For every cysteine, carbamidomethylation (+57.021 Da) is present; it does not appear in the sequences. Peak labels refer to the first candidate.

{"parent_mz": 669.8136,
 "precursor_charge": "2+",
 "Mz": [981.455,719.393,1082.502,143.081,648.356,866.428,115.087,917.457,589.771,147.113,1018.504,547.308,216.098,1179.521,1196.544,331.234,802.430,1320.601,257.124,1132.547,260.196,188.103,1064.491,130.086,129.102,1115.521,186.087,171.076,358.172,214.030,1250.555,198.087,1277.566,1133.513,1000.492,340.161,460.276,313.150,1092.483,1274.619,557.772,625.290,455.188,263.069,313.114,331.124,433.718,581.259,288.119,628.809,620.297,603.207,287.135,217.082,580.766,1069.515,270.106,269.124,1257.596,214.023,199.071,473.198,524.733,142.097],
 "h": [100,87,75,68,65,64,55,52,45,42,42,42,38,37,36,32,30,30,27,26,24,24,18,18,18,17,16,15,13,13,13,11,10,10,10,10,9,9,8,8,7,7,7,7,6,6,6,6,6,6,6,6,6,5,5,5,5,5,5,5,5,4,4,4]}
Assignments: a2 115.087, y1-H2O 129.102, y1-NH3 130.086, b2 143.081, y1 147.113, internal AN 186.087, internal NT-CO 188.103, internal NT-H2O 198.087, internal TD-H2O 199.071, internal NT 216.098, internal TD 217.082, b3 257.124, y2 260.196, internal DM[Oxidation] 263.069, internal ANT-H2O 269.124, internal SEA-H2O 270.106, internal ANT 287.135, internal SEA 288.119, internal NTD-H2O 313.114, internal NTD 331.124, y3 331.234, b4-H2O 340.161, b4 358.172, y8^2 433.718, b5-H2O 455.188, y4 460.276, b5 473.198, y5 547.308, y11-H2O^2 589.771, b6-NH3 603.207, y12-H2O^2 625.290, y6 648.356, y7 719.393, y8-CH4SO 802.430, y8 866.428, y9-CH4SO 917.457, y9 981.455, y10-CH4SO 1018.504, y10-H2O 1064.491, y10 1082.502, y11-CH4SO 1132.547, y11-NH3 1179.521, y11 1196.544, y12-NH3 1250.555
Possible identities: {"AANTDM[Oxidation]ATSEALK": "99%"}
Modifications: oxidation on M6; Molecular formula: C53H91N15O23S; Calculated mass: 1337.6133 Da; Mass error: -0.5 ppm; Backbone bonds with an ion: 11 of 12; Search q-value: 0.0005; Protein match: Dynamin-1-like protein (DNM1L, O00429); Location: 186-198; Organism: Homo sapiens; Precursor neutral mass: 1337.613 Da; Order taken from the database: none

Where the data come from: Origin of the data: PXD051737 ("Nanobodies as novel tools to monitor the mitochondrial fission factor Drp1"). The sample material stems from Homo sapiens. The digestion used trypsin. The experiment used Q Exactive HF as its mass spectrometer. Fragment peaks have been charge-reduced to 1+ wherever their charge could be determined.